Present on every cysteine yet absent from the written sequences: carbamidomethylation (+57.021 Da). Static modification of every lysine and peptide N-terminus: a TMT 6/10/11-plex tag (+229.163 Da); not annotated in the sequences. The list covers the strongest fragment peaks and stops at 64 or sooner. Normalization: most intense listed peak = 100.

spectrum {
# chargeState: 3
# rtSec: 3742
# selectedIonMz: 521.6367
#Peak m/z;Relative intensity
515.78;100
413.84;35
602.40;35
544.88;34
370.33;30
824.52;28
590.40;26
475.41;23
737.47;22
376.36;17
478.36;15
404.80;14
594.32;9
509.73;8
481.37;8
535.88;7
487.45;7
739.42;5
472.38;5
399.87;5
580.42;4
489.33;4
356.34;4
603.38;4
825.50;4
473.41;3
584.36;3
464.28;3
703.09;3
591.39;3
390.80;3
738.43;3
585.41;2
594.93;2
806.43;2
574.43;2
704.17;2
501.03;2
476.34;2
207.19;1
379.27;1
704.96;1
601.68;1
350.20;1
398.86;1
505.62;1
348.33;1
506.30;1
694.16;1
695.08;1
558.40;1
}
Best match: SATLHSFDVK
Certainty: 99%
Formula: C65[13C]8H117N15[15N]2O20
Mass error: +0.8 ppm
Intensity explained: 87%
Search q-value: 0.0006
Protein match: ATP-dependent RNA helicase DDX1 (DDX1, Q92499)
Location: 407-416
Organism: Homo sapiens
Precursor neutral mass: 1561.888 Da
Termini: one end was not made by the enzyme
Order not fixed by the main ion series: S1-T3
Fragment ions:
mz,ion
376.36,y1
475.41,y2
590.40,y3
737.47,y4
824.52,y5
481.37,y6++
489.33,b3
602.40,b4
739.42,b5
413.84,b6++
487.45,b7++
544.88,b8++
594.32,b9++
584.36,b4-H2O
404.80,b6-H2O++
478.36,b7-H2O++
535.88,b8-H2O++
370.33,b5++ or b2-H2O
515.78,prec-H2O+++
476.34,y2 iso1
591.39,y3 iso1
603.38,b4 iso1
738.43,y4 iso1
825.50,y5 iso1

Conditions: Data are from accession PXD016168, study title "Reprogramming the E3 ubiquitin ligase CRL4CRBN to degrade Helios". organism=Homo sapiens. Recorded for this sample: run type: fraction series; strain: Jurkat; material: cells; health: T-cell acute lymphoblastic leukemia cell line; time: 4 hours; tmt channels: vehicle (DMSO) x3, ALV1 1 µM, ALV2 1 µM; fraction: 7. The protein sample was treated with trypsin for digestion. Peptides were fragmented with CID and the spectra were recorded on Orbitrap Fusion Lumos. Fragment m/z values are accurate only to about 0.5.